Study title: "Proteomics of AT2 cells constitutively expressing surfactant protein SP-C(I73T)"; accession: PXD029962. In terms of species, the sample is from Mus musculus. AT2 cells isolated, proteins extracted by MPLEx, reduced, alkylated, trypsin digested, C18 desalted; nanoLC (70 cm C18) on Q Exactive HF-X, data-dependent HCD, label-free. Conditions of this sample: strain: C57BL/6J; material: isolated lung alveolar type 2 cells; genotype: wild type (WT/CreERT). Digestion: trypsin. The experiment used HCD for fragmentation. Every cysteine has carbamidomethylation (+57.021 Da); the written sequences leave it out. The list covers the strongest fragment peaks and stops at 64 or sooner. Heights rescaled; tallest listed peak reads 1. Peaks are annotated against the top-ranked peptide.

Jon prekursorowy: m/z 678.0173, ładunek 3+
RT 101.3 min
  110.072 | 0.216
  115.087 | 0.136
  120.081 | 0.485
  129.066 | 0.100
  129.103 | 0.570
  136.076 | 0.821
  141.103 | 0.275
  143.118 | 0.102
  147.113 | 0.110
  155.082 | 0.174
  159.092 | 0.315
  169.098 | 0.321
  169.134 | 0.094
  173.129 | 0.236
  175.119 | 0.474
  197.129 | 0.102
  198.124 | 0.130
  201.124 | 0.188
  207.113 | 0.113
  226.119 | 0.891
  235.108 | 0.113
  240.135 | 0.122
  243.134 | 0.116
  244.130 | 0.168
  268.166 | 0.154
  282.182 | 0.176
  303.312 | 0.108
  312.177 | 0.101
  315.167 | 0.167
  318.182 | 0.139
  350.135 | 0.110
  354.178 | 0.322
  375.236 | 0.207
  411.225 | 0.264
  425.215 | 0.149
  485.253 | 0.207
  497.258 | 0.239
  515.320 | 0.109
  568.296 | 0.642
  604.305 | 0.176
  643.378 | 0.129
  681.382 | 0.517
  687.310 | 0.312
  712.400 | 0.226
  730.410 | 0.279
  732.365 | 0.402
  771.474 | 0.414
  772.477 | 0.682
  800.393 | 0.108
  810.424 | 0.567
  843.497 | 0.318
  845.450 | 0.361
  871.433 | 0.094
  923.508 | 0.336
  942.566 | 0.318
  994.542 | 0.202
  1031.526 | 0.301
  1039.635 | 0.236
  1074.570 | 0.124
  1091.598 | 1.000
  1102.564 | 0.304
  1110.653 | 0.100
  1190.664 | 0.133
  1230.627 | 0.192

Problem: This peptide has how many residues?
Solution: Number of residues: 18.

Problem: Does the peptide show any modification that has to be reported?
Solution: No modification to report.

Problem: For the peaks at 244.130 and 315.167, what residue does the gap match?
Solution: Measured gap 71.037 versus residue mass 71.037: a match to alanine (A).

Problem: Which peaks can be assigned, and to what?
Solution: imm. Y at 136.076, imm. W at 159.092, y1+ at 175.119, b3-H2O+ at 226.119, b3+ at 244.130, b4+ at 315.167, int. PQQ at 354.178, y3+ at 375.236, int. PQQA at 425.215, y5+ at 604.305, y6+ at 732.365, y7+ at 845.450, y8+ at 1031.526, y9+ at 1102.564, y10+ at 1230.627

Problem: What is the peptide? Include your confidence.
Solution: {"GSVAYVPQQAWIQNDSLR": "secure, 99%"}
Another precursor seems to contribute: AFTHTAQYDEAISDYFR/3 at m/z 678.98, with y3+ at 485.253, y5+ at 687.310, y6+ at 800.393, y7+ at 871.433